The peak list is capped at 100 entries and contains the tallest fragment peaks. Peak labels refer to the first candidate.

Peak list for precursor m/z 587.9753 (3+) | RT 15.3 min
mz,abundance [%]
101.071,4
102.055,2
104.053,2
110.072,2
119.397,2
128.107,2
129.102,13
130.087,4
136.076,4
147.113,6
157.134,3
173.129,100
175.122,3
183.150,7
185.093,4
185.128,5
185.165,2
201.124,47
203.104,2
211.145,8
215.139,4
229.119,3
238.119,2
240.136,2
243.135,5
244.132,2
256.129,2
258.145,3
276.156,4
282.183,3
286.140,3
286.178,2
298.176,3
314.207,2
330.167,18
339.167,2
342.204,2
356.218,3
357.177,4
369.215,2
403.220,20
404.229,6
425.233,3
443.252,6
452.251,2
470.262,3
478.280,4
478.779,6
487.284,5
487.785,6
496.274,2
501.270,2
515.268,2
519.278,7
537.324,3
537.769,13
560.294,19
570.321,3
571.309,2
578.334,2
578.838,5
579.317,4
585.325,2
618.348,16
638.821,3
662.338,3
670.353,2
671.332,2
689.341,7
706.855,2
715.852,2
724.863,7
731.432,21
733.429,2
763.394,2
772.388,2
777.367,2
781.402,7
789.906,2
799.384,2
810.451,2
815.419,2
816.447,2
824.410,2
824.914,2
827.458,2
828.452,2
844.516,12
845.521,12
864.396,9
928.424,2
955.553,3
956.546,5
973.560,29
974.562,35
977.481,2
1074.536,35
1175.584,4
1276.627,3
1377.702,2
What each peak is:
102.055 immonium E
129.102 y1-H2O
130.087 y1-NH3
147.113 y1
173.129 a2
201.124 b2
203.104 y3²⁺
258.145 y2-H2O
276.156 y2
286.178 internal IAT
298.176 internal PIS
314.207 b3
537.769 y9²⁺
638.821 y11²⁺
662.338 y5
670.353 b13-H2O²⁺
689.341 y12²⁺
715.852 y13-H2O²⁺
724.863 y13²⁺
777.367 y6
781.402 y14²⁺
864.396 y7
977.481 y8
1074.536 y9
1175.584 y10
1276.627 y11
Top hit: TVIATTTPISDEKEEK (prob. 99%)
PTMs: none
Formula: C75H128N18O30
Matched intensity: 43%
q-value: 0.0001
Measured neutral mass: 1760.904 Da

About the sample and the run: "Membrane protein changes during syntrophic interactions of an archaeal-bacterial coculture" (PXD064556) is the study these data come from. Organisms in this study: Nitratidesulfovibrio vulgaris str. Hildenborough and Methanococcus maripaludis S2. Peptides were generated by digestion with trypsin. Recorded with HCD fragmentation (instrument: Orbitrap Exploris 480).